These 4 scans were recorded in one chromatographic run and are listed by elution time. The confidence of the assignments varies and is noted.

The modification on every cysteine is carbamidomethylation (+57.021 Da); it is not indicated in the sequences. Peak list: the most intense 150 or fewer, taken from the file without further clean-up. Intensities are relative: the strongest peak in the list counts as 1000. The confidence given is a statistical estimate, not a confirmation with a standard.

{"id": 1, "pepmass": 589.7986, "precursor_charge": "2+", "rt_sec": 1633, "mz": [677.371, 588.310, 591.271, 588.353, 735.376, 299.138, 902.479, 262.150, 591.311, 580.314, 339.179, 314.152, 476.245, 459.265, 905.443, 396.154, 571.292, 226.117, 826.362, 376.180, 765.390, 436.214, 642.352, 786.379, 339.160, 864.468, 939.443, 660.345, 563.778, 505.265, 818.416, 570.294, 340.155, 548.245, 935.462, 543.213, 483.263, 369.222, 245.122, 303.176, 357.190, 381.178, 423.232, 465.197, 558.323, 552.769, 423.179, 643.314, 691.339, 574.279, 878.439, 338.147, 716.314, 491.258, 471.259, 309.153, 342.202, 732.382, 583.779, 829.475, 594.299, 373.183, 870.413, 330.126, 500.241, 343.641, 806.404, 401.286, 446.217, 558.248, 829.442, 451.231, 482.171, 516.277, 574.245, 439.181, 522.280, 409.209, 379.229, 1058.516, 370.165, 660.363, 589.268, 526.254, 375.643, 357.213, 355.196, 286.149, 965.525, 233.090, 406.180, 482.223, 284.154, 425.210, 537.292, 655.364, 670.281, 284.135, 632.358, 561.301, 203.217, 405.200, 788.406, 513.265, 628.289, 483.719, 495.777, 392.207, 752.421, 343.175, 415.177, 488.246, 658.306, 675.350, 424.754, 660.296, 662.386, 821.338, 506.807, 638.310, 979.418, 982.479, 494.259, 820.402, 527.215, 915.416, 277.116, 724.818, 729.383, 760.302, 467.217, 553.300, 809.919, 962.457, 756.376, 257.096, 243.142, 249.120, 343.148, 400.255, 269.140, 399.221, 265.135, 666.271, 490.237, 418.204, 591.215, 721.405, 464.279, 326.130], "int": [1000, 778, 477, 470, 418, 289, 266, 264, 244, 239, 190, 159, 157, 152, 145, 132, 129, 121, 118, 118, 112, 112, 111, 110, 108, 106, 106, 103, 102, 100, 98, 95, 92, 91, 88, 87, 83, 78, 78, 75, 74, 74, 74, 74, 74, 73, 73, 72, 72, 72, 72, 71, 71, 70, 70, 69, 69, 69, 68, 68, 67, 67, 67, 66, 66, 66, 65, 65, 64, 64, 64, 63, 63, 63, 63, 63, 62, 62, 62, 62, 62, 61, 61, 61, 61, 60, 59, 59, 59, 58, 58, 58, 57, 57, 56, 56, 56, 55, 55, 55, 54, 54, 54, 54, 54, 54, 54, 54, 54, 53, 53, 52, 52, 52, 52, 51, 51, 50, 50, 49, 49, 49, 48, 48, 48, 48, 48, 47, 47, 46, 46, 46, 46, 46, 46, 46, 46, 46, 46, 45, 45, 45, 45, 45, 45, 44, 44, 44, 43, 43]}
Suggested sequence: FEPQPPNPPR, 95%
Explained intensity: 14% | Neutral mass: 1177.583 Da
Annotation:
* 249.120 = a2
* 277.116 = b2
* 369.222 = y3
* 483.263 = y4
* 580.314 = y5
* 660.345 = y6-NH3
* 677.371 = y6
* 788.406 = y7-NH3
* 902.479 = y8

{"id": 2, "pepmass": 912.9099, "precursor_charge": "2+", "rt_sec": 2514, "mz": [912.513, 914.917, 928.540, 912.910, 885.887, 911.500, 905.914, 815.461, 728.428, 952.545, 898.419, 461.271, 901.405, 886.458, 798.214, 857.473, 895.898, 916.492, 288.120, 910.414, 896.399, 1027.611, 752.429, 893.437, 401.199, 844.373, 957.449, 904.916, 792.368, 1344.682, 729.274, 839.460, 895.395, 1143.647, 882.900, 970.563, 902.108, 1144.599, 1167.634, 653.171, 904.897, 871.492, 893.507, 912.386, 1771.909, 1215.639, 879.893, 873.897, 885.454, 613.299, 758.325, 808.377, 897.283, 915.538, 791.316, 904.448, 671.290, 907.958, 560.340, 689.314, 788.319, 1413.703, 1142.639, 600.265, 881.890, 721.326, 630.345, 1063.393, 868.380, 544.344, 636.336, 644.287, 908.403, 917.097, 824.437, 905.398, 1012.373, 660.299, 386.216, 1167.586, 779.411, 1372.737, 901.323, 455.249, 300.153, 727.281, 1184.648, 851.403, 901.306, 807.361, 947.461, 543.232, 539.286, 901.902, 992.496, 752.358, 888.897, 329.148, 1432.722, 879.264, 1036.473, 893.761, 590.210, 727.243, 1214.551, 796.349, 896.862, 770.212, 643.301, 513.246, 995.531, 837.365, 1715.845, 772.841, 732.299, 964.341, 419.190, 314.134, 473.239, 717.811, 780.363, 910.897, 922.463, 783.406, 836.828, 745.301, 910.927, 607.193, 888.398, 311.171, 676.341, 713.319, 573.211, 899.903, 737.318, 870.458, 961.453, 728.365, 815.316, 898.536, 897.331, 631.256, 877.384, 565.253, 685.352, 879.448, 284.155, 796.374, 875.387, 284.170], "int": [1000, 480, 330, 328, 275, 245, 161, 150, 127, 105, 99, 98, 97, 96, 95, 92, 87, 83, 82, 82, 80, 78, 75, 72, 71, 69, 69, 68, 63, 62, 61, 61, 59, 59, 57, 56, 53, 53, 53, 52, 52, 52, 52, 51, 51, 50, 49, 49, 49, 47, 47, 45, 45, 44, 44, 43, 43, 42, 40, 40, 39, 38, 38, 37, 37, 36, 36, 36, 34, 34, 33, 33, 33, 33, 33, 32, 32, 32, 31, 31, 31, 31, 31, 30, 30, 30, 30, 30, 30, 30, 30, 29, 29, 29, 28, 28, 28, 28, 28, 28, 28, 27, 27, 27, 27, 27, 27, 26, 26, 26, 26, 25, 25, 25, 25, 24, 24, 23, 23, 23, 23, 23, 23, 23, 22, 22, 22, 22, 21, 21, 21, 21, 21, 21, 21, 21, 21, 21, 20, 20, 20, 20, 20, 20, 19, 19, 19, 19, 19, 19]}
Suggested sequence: AKEDSMELEDDTKGEK, 50%
Neutral mass: 1823.805 Da
Annotation:
* 311.171 = b3-H2O
* 461.271 = y4
* 791.316 = b7
* 792.368 = y7
* 868.380 = y15-H2O^2
* 877.384 = y15^2
* 912.910 = prec^2

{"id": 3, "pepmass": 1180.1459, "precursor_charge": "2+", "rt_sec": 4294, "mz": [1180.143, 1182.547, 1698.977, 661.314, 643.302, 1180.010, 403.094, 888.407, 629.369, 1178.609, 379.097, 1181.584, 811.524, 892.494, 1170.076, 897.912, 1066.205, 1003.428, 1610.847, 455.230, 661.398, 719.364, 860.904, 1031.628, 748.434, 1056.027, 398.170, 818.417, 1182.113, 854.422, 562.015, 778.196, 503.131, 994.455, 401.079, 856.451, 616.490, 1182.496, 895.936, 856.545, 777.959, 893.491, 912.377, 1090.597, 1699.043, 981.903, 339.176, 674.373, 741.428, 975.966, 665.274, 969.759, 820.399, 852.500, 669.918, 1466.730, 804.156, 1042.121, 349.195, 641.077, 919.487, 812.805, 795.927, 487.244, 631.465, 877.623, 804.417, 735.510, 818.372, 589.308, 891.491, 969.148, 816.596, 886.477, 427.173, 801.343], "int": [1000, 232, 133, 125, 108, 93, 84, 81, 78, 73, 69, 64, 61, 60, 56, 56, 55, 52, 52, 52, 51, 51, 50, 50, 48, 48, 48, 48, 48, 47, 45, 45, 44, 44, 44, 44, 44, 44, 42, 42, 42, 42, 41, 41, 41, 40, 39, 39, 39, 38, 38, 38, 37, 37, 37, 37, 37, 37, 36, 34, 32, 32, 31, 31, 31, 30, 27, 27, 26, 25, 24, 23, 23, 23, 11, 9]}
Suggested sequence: STSASGGLPSELQLGLLSPLYLR, 60%
Neutral mass: 2358.277 Da
Annotation:
* 643.302 = b8-H2O
* 661.314 = b8
* 661.398 = y5
* 748.434 = y6
* 1031.628 = y9
* 1180.143 = prec^2
* 1698.977 = y15

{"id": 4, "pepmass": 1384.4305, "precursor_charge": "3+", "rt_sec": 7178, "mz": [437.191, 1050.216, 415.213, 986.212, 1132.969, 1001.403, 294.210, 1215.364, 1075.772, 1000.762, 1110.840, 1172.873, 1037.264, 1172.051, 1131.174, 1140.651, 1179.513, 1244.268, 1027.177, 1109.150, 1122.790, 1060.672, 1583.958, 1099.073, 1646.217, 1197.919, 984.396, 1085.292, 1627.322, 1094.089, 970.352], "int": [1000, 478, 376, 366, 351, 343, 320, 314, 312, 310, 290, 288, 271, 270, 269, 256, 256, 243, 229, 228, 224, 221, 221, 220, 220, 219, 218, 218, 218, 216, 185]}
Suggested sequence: none found
Neutral mass: 4150.270 Da

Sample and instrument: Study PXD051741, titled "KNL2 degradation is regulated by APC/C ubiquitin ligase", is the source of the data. This one is from Arabidopsis thaliana. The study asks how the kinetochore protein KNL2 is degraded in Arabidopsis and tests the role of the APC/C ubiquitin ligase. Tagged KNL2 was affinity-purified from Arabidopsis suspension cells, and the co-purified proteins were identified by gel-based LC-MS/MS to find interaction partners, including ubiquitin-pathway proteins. Recorded for this sample: extract: IgG bead affinity purification, in-gel tryptic digest. Proteolysis was carried out with trypsin. Analysis was carried out on maXis.